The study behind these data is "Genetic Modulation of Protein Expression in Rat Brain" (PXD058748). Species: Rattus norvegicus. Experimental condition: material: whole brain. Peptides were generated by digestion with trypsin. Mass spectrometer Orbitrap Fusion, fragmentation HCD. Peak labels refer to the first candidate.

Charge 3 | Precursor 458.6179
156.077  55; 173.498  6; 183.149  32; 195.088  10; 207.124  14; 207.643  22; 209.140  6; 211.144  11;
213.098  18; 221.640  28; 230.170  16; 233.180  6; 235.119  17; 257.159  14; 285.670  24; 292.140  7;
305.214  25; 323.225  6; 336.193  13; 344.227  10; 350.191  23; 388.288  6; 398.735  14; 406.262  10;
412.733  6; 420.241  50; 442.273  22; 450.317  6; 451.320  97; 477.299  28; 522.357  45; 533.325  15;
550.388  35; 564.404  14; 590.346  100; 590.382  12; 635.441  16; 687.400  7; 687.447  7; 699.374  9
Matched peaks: internal GPH (292.140); tag ion (305.214); y3^2+ (344.227); b5^2+ (412.733); b1 (420.241); y1 (451.320); b2 (533.325); y2 (550.388); b3 (590.346); b4 (687.400); y3 (687.447)
Matches:
- (tmtpro)-DLGPHVK(tmtpro) - 0.99
Calculated monoisotopic mass: 1372.8324 Da; Precursor mass error: -0.4 ppm; Intensity explained: 42%; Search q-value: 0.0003; Species: Rattus norvegicus; Precursor neutral mass: 1372.832 Da